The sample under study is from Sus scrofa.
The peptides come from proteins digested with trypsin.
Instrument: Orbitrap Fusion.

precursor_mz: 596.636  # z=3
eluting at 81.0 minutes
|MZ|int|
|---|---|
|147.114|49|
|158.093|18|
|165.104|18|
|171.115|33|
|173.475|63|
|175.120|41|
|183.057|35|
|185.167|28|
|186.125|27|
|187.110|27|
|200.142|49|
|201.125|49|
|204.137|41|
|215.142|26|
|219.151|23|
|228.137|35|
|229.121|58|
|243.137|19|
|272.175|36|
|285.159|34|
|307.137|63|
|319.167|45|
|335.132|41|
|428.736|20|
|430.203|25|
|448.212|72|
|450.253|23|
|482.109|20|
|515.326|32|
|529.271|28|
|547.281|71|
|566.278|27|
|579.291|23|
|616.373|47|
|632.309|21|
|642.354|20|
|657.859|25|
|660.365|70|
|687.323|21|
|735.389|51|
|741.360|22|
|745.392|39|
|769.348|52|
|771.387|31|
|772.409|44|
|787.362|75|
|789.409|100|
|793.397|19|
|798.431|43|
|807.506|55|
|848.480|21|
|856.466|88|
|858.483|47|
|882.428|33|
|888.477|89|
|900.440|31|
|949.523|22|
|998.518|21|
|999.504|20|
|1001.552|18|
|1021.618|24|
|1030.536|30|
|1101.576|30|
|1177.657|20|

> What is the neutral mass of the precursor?
First m/z − 1.00728, then × 3: 1786.886 Da.

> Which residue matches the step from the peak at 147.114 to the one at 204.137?
The gap is 57.023, which matches glycine (G), residue mass 57.021.

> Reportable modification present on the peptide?
Modified: yes (deamidation on N14).

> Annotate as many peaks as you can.
789.409 → y7
888.477 → y8
787.362 → b7
448.212 → y4
547.281 → y5
660.365 → y6
769.348 → b7-H2O
735.389 → b13²⁺
147.114 → y1
319.167 → y3
204.137 → y2
882.428 → b8-H2O
771.387 → y7-H2O
900.440 → b8
529.271 → y5-H2O
187.110 → y2-NH3
186.125 → y2-H2O
430.203 → y4-H2O
642.354 → y6-H2O
999.504 → b9
1001.552 → y9

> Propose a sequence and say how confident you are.
EEKGDEVIVELVEN(+0.98)GK
Chance of being right: 99%